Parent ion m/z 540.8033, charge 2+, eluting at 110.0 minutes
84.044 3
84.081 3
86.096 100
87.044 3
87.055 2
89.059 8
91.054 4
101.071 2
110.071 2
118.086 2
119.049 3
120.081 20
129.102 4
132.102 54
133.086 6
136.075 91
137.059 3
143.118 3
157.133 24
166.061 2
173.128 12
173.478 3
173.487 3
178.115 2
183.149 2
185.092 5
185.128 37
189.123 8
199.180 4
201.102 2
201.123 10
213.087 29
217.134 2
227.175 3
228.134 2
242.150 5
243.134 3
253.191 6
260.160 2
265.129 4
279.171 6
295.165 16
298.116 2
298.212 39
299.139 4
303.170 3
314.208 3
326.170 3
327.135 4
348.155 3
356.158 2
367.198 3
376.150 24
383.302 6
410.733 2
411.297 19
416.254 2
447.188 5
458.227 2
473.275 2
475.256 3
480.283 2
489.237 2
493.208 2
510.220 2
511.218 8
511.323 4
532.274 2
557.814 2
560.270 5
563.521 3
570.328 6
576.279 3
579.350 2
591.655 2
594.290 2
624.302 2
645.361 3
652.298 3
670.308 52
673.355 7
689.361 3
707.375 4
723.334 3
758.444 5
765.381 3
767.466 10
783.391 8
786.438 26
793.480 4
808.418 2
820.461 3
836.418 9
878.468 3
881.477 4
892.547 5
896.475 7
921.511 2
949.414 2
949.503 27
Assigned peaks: 132.10 -> y_1 +L | 295.17 -> y_2 +Y | 458.23 -> y_3 +Y | 670.31 -> y_5 +PD | 783.39 -> y_6 +L | 896.48 -> y_7 +L | 185.13 -> b_2 +AL | 298.21 -> b_3 +L | 411.30 -> b_4 +L | 786.44 -> b_7 +PDY | 949.50 -> b_8 +Y | 652.30 -> y_5-H2O | 765.38 -> y_6-H2O | 878.47 -> y_7-H2O | 157.13 -> a_2 | 383.30 -> a_4 | 758.44 -> a_7 | 921.51 -> a_8 | 185.09 -> internal PD-CO | 199.18 -> internal LL-CO | 213.09 -> internal PD | 227.18 -> internal LL | 299.14 -> internal YY-CO | 326.17 -> internal LPD | 327.14 -> internal YY | 376.15 -> internal PDY | 489.24 -> internal LPDY | 86.10 -> imm(L/I) | 136.08 -> imm(Y)
Candidates:
- ALLLPDYYL (99%)
Modified residues: none
Monoisotopic mass: 1079.5903 Da
Precursor error: +1.6 ppm
Backbone bonds with an ion: 6 of 8
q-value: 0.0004
Source protein: Staphylococcal nuclease domain-containing protein 1 (SND1, Q7KZF4)
Position in protein: 210-218
Organism: Homo sapiens
Neutral mass: 1079.592 Da
Order taken from the database: A1-L2, P5-D6

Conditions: The sample was prepared from Homo sapiens. Recorded for this sample: run type: fraction series; strain: SK-N-MC expressing HLA-A*02:01; material: cells; health: Ewing sarcoma; treatment: interferon gamma; dose: 100 IU/mL; time: 24 h; extract: HLA class I peptides (bb7.2 immunoprecipitation); fraction: 10. The peptides under study were measured in the absence of a protease digestion step. Instrument: Orbitrap Fusion (fragmentation by HCD).